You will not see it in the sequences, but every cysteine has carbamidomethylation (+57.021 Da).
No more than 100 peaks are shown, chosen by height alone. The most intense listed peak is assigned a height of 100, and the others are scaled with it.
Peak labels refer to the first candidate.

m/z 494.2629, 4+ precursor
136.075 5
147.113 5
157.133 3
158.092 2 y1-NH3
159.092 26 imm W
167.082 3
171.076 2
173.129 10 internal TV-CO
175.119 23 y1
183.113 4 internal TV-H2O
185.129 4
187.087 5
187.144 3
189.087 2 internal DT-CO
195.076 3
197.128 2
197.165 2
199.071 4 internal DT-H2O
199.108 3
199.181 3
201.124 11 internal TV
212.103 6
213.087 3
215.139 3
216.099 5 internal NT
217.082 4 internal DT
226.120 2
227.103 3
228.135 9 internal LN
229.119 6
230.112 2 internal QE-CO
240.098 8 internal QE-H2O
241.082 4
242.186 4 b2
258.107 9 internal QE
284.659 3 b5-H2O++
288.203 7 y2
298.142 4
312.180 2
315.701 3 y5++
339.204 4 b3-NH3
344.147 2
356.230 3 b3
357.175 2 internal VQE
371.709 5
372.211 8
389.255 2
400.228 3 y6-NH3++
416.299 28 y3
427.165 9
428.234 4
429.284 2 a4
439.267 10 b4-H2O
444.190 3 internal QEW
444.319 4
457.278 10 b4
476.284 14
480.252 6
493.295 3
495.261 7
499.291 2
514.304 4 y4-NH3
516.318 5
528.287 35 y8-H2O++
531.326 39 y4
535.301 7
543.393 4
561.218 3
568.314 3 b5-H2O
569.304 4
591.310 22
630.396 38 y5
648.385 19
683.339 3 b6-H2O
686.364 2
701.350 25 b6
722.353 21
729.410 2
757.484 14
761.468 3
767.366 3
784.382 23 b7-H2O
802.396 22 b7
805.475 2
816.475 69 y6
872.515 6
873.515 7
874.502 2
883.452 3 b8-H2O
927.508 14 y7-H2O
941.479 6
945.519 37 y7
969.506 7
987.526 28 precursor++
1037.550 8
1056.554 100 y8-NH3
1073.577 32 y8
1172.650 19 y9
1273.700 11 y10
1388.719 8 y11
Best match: KLNTEDTVQEWVDKIR (confidence 99%)
Modified residues: none; Chemical formula: C86H140N24O29; Error: +0.3 ppm; Share of listed intensity explained: 71%; Bond coverage: 14 of 15; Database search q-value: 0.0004; Source protein: Tyrosine--tRNA ligase (tyrS, A0AB37VG51); Position in protein: 90-105; Precursor neutral mass: 1973.022 Da

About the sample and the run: Origin (species): Enterobacter cloacae. Sample details: strain: ATCC 23355; material: cell lysate; extract: streptavidin enrichment of click-labelled proteins. Protease used: trypsin. The mass spectrometer used for acquisition was Q Exactive Plus. These are deconvoluted peaks, so an ion of higher charge, the precursor included, can appear at its 1+ m/z.